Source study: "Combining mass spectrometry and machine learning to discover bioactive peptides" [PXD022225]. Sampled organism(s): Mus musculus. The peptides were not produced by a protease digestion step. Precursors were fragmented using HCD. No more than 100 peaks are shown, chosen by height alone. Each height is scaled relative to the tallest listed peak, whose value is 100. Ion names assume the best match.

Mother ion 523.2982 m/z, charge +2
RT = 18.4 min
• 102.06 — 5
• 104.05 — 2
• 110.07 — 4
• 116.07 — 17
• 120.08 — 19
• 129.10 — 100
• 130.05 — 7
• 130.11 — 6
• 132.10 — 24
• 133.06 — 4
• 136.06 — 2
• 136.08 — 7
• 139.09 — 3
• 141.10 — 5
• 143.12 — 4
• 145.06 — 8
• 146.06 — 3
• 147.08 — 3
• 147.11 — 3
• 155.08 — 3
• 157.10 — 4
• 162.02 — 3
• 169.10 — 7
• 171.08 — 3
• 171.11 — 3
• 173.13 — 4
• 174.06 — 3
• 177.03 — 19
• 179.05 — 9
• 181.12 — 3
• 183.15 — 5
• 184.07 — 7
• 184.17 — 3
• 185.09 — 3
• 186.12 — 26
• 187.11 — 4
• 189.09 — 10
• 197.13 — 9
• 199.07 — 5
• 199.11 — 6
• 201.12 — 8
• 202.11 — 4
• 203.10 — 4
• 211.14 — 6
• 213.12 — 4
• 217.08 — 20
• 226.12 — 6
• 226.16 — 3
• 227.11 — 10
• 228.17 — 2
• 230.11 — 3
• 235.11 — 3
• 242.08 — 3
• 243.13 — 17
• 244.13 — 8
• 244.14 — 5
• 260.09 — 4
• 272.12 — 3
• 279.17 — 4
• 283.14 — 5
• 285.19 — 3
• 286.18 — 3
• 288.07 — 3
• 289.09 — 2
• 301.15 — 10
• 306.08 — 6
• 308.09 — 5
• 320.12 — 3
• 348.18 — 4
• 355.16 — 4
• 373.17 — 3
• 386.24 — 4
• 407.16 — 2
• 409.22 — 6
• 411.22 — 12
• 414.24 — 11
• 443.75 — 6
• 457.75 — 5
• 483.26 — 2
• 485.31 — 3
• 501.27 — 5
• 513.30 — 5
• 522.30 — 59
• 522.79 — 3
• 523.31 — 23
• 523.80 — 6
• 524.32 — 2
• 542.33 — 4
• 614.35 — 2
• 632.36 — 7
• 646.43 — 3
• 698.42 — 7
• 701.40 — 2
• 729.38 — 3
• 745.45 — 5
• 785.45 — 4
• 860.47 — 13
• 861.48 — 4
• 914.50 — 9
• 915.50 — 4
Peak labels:
y1 +I: 132.10
y3 +SE: 348.18
y6 +KGV: 632.36
y7 +I: 745.45
y8 +D: 860.47
b2 +GK: 186.12
b3 +D: 301.15
b4 +I: 414.24
b5 +K: 542.33
b7 +GV: 698.42
b8 +S: 785.45
b9 +E: 914.50
b9 2+: 457.75
y2-H2O: 243.13
y6-H2O: 614.35
b2-NH3: 169.10
b3-H2O: 283.14
a4: 386.24
internal GVS-H2O: 226.12
internal GVS: 244.13
internal KGV: 285.19
internal GVSE: 373.17
internal KDIK: 485.31
Imm-E: 102.06
y8 13C: 861.48
b9 13C: 915.50
Matches:
* GKDIKGVSEI | 0.99
Chemical formula: C45H80N12O16 | Calculated monoisotopic mass: 1044.5815 Da | Share of listed intensity explained: 26% | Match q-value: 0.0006 | Protein: Fatty acid-binding protein, liver (Fabp1, P12710) | Protein's organism: Mus musculus | Precursor neutral mass: 1044.582 Da